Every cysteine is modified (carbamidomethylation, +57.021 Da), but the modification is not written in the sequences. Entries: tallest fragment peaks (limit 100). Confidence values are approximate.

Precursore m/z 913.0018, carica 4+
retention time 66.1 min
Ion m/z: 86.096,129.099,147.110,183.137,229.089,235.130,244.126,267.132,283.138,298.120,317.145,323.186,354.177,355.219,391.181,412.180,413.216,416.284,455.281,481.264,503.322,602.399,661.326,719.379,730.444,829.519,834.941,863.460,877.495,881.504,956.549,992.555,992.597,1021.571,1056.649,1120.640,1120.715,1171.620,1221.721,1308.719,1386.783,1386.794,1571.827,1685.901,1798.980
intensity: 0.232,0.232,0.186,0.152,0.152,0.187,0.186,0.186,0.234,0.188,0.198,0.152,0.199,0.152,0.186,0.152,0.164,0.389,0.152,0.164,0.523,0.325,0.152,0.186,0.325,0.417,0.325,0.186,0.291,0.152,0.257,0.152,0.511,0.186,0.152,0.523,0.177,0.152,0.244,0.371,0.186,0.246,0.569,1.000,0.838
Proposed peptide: KIQEVTGRPFVMANNLIEATQSTGAYVQVSGVLK
Estimated confidence: fairly confident
Other candidates: none found
Mods: none | Error: +11.9 ppm | Explained intensity: 61% | Bond coverage: 14 of 33 | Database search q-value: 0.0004 | Source protein: Aspartate ammonia-lyase (aspA, P56149) | Species: Helicobacter pylori | Measured neutral mass: 3647.978 Da
Ions assigned:
y1	147.110
y4	416.284
y5	503.322
y6	602.399
y7	730.444
y8	829.519
y9	992.597
y11	1120.640
y13	1308.719
b12	1386.783
b14	1571.827
b15	1685.901
b16	1798.980
b17²⁺	956.549
b9-NH3	992.555
b15-NH3²⁺	834.941
internal-TQS	317.145
internal-ANNL	413.216
immonium L/I	86.096

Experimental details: Sample details: organism: Helicobacter pylori. The protease used was trypsin.